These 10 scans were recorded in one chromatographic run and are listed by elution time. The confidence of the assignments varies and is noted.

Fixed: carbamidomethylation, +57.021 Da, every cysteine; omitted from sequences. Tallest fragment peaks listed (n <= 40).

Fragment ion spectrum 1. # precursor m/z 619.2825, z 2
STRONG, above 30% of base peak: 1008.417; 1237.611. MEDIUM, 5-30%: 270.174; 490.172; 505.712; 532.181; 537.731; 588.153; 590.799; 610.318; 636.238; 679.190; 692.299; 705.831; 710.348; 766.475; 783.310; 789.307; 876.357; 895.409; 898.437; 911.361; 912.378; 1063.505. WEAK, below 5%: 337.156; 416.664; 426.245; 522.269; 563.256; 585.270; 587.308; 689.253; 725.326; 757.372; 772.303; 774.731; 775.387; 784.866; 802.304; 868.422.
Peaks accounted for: 636.238: y5, 783.310: y6 +F, 911.361: y7 +Q, 1008.417: y8 +P, 490.172: y4-NH3
Leading candidate: TKPQFECGDR - 0.90
Calculated monoisotopic mass: 1236.5557 Da

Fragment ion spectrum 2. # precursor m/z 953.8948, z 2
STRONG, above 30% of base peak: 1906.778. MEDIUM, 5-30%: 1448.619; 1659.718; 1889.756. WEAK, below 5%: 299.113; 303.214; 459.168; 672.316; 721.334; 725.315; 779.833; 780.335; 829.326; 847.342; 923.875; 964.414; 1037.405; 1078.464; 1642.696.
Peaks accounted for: 303.214: y2 +KR, 721.334: y5 +CEE, 964.414: y8 +GGE, 1078.464: y9 +N, 1448.619: y12 +PCL, 1659.718: y14 +PN, 459.168: b4, 829.326: b7 +PCL, 1642.696: y14-NH3, 1906.778: precursor
Leading candidate: CSPNPCLNGGECEEKR - 0.90
Calculated monoisotopic mass: 1905.7768 Da

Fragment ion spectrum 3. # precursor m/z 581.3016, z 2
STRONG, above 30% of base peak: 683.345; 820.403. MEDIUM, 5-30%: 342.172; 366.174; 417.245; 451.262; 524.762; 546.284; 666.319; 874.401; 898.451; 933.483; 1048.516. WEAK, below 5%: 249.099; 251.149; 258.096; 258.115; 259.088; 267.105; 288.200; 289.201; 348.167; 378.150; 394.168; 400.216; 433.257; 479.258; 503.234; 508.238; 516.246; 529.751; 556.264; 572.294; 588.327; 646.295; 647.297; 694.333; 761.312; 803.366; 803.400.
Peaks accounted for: 288.200: y2 +LR, 417.245: y3 +E, 546.284: y4 +E, 683.345: y5 +H, 342.172: y5^2, 820.403: y6 +H, 933.483: y7 +L, 1048.516: y8 +D, 524.762: y8^2, 479.258: b4, 874.401: b7 +HEE, 400.216: y3-NH3, 666.319: y5-NH3, 803.366: y6-NH3, 516.246: y8-NH3^2, 451.262: a4, 572.294: precursor-H2O^2, 249.099: int. HE-H2O, 251.149: int. LH, 267.105: int. HE, 366.174: int. DLH, 503.234: int. DLHH
Leading candidate: IDLHHEELR - 0.99
Calculated monoisotopic mass: 1160.5938 Da

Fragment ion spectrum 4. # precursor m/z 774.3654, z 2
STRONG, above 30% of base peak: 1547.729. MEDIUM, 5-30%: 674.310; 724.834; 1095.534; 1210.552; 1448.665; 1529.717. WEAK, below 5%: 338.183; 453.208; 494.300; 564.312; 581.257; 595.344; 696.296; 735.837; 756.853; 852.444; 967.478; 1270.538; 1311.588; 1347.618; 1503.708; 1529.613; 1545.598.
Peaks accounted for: 494.300: y4, 595.344: y5 +T, 852.444: y7 +QE, 967.478: y8 +D, 1095.534: y10 +GA, 1210.552: y11 +D, 1347.618: y12 +H, 674.310: y12^2, 1448.665: y13 +T, 724.834: y13^2, 338.183: b3 +VTH, 453.208: b4 +D, 696.296: b7 +GAD, 1270.538: b12-H2O, 1547.729: precursor
Leading candidate: VTHDGADQETSFLK - 0.99
Calculated monoisotopic mass: 1546.7264 Da

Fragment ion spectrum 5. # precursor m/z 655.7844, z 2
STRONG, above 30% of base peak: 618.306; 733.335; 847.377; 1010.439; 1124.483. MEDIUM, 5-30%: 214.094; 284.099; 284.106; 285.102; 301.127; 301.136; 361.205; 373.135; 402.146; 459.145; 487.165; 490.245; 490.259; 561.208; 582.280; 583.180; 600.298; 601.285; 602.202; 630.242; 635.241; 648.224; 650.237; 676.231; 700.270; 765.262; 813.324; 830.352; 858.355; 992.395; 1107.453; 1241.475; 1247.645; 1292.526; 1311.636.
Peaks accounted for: 361.205: y3 +DVK, 490.245: y4 +E, 618.306: y5 +Q, 733.335: y6 +D, 847.377: y7 +N, 1010.439: y8 +Y, 1124.483: y9 +N, 301.127: b2 +WN, 600.298: y5-H2O, 601.285: y5-NH3, 830.352: y7-NH3, 1107.453: y9-NH3, 284.106: b2-NH3, 561.208: b4-NH3, 676.231: b5-NH3, 373.135: int. DQE
Leading candidate: WNYNDQEDVK - 0.99
Calculated monoisotopic mass: 1309.5575 Da

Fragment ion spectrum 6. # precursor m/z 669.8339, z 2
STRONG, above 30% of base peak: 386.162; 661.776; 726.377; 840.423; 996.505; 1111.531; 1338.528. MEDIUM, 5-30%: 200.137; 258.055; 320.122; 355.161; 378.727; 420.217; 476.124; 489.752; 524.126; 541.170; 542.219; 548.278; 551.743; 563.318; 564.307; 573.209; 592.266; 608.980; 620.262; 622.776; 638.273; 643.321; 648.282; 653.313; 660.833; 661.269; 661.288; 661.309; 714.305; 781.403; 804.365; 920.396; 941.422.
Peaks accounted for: 563.318: y5, 726.377: y6 +Y, 840.423: y7 +N, 996.505: y9 +GV, 1111.531: y10 +D, 489.752: y9-H2O^2, 200.137: a2, 660.833: precursor-H2O^2
Leading candidate: NIDGVNYVSTTR - 0.90
Calculated monoisotopic mass: 1337.6575 Da

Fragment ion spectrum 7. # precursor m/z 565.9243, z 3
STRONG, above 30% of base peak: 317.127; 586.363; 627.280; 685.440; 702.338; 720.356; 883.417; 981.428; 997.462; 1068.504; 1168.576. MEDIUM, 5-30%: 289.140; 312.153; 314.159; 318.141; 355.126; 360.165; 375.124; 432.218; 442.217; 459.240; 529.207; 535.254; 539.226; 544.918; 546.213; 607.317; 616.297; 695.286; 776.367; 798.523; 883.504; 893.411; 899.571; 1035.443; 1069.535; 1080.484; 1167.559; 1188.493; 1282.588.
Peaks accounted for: 459.240: y3 +FHR, 720.356: y5 +NF, 883.417: y6 +Y, 442.217: y6^2, 997.462: y7 +N, 1068.504: y8 +A, 1167.559: y9 +V, 1282.588: y10 +D, 317.127: b3 +CGV, 529.207: b5 +PD, 312.153: int. VPD, 539.226: int. NYNF
Leading candidate: CGVPDVANYNFFHR - 0.99
Calculated monoisotopic mass: 1694.7624 Da

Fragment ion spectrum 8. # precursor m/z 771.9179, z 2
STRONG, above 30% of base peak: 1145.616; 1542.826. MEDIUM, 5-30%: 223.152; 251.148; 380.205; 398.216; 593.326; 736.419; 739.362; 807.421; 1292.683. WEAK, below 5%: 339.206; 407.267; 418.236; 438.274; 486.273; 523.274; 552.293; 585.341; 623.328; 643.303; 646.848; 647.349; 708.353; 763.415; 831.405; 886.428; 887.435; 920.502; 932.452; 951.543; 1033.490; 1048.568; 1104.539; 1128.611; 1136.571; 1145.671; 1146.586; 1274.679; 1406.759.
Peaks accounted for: 407.267: y3 +FLK, 593.326: y5 +GE, 708.353: y6 +D, 807.421: y7 +V, 920.502: y8 +I, 1048.568: y10 +GA, 1145.616: y11 +P, 1292.683: y12 +F, 646.848: y12^2, 251.148: b2 +HI, 398.216: b3 +F, 552.293: b5 +PG, 623.328: b6 +A, 736.419: b7 +I, 1136.571: b11, 1274.679: y12-H2O, 380.205: b3-H2O, 223.152: a2, 763.415: precursor-NH3^2, 1542.826: precursor, 647.349: y12^2 iso1
Leading candidate: HIFPGAIVDGEFLK - 0.99
Calculated monoisotopic mass: 1541.8242 Da

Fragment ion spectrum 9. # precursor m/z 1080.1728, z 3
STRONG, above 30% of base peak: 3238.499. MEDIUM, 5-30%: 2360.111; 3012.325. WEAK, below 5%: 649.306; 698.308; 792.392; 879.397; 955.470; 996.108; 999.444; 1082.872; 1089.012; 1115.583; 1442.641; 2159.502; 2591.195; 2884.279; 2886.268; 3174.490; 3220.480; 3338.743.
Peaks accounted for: 792.392: y6, 955.470: y7 +Y, 2360.111: y20, 2884.279: y24, 1442.641: y24^2, 3012.325: y25 +Q, 649.306: b5, 879.397: b7 +ET, 698.308: y11-NH3^2, 3238.499: precursor
Leading candidate: LLQM(ox)M(ox)ETPSPFSVSVFNDEVYWSDTKR - 0.60

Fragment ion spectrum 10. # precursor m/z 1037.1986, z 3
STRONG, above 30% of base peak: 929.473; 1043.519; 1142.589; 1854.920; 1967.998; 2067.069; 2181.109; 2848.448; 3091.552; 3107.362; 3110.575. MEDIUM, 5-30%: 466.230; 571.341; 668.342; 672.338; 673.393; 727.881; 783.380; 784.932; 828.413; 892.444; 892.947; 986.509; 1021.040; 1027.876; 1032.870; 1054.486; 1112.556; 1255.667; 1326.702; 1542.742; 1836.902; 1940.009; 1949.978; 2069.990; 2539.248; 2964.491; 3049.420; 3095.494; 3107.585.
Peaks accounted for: 571.341: y5, 929.473: y8 +PCT, 1043.519: y9 +N, 1142.589: y10 +V, 1255.667: y11 +L, 1326.702: y12 +A, 727.881: y13^2 +Q, 1542.742: b14, 828.413: b15^2 +I, 892.444: b16^2 +Q, 1854.920: b17 +A, 1967.998: b18 +L, 2067.069: b19 +V, 2181.109: b20 +N, 2539.248: b23 +PCT, 2848.448: b26 +PLV, 1836.902: b17-H2O, 1949.978: b18-H2O, 1940.009: a18, 668.342: int. PCTPLV
Leading candidate: TLVDGIYSHQEVAEIQALVNPCTPLVDK - 0.90
Calculated monoisotopic mass: 3108.5802 Da

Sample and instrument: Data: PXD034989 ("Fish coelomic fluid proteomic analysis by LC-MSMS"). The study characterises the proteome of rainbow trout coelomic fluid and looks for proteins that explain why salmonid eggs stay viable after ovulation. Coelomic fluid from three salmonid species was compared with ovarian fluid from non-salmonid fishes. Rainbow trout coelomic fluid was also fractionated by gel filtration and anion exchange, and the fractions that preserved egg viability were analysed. Enzyme: trypsin. The measurements were made on timsTOF Pro.